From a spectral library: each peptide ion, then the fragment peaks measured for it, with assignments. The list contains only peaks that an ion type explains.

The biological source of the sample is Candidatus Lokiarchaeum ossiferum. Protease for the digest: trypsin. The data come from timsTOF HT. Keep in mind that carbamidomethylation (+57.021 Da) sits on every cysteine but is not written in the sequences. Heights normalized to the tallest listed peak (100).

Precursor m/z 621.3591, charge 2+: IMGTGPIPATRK
245.130 (Intensität 12) b2;
403.201 (Intensität 21) b4;
490.292 (Intensität 11) y10-H2O^2+;
499.291 (Intensität 45) y10^2+;
557.271 (Intensität 15) b6;
564.814 (Intensität 64) y11^2+;
572.352 (Intensität 100) y5;
612.346 (Intensität 10) prec-H2O^2+;
612.850 (Intensität 38) prec-NH3^2+;
670.360 (Intensität 15) b7;
782.488 (Intensität 56) y7;
839.514 (Intensität 76) y8;
997.585 (Intensität 74) y10;
1128.634 (Intensität 8) y11
Confidence: firm, 99%

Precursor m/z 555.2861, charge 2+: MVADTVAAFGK
231.114 (Intensität 8) b2;
422.238 (Intensität 4) y4;
493.279 (Intensität 11) y5;
592.351 (Intensität 3) y6;
693.393 (Intensität 7) y7;
808.417 (Intensität 22) y8;
879.458 (Intensität 100) y9
Confidence: firm, 99%